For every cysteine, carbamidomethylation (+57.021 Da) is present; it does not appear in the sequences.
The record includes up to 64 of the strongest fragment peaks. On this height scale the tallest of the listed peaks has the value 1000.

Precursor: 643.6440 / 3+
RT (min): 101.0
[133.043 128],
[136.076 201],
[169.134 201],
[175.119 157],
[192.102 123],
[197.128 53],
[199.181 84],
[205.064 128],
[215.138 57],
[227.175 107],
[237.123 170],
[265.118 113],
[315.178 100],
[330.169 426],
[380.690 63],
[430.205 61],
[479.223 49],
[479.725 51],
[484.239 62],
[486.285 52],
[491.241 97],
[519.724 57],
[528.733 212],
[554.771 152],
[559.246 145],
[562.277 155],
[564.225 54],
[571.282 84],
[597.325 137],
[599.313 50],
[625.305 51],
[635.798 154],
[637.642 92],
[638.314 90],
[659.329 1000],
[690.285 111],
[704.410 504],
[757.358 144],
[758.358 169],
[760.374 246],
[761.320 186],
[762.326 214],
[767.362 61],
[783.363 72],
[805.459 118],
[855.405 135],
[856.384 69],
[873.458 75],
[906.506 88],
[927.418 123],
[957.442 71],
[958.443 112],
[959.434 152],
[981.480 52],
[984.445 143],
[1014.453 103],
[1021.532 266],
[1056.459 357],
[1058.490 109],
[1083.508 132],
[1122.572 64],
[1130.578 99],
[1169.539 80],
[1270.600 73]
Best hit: LGERDPDSGELTPAGMQR
How sure: firm
PTMs: none
Mass error: +2.3 ppm
Intensity explained: 39%
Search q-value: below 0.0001
Precursor neutral mass: 1927.910 Da
Stretches of unproven order: L1-D5, P6-D7, S8-G9, G15-Q17
Fragment ions:
175.12	y1
330.17	y6++
380.69	y7++
491.24	y4
519.72	b10-H2O++
528.73	b10++
562.28	y5
571.28	b5
635.80	b12++
637.64	p-H2O+++
659.33	y6
760.37	y7
783.36	b7
873.46	y8
927.42	b9
1056.46	b10
1169.54	b11
1270.60	b12
Looks chimeric with: YTDTTPYVVAR (2+, m/z 643.33): b2 265.12, y6 704.41, y7 805.46, y8 906.51, y9 1021.53, y10 1122.57

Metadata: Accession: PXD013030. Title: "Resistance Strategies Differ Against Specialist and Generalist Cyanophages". Experimental condition: organism: Synechococcus; treatment: cyanophage infection. The digesting enzyme was trypsin. Instrument and fragmentation method: Q Exactive, HCD.